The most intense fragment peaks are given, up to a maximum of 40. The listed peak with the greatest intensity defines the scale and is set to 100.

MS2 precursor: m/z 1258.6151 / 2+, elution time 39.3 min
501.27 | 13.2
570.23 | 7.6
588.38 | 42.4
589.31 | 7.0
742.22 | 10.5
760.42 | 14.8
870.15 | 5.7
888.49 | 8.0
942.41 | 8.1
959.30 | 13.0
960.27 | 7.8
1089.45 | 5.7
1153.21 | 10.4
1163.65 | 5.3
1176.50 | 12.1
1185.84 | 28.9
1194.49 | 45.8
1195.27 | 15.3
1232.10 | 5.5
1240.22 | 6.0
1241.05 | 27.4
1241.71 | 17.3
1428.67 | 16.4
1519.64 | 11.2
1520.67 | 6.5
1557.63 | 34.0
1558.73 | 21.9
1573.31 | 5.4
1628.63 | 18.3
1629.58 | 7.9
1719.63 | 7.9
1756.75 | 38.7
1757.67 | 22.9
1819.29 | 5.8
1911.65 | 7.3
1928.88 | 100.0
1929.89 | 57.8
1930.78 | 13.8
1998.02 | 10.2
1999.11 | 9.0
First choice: SAYNVYVAERFQEAKGDSPQEK
P(correct): 99%
Runners-up: -
Elemental formula: C110H166N30O38
Monoisotopic mass: 2515.1979 Da
Share of listed intensity explained: 78%
Cleavages seen: 10 of 21
Precursor neutral mass: 2515.216 Da
Ions assigned:
mz,ion
501.27,y4+
588.38,y5+
888.49,y8+
959.30,y9+
1519.64,y13+
1719.63,y15+
1153.21,b10+
1428.67,b12+
1557.63,b13+
1628.63,b14+
1756.75,b15+
1928.88,b17+
1185.84,b21++
570.23,y5-H2O+
742.22,y7-H2O+
942.41,y9-NH3+
1911.65,b17-NH3+
1998.02,b18-H2O+
1176.50,b21-H2O++
760.42,y7+ or y13++
589.31,y5+ isotope
960.27,y9+ isotope
1520.67,y13+ isotope
1558.73,b13+ isotope
1629.58,b14+ isotope
1757.67,b15+ isotope
1929.89,b17+ isotope
1999.11,b18-H2O+ isotope

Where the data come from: The biological source of the sample is Homo sapiens. Experimental condition: material: cultured cells; health: colorectal cancer; mixed cell lines: SW480 (non-metastatic) and SW620 (metastatic). The proteins were cleaved with trypsin. The spectra were recorded on LTQ Orbitrap Velos. Low-resolution MS/MS; allow 0.5 m/z on fragment masses.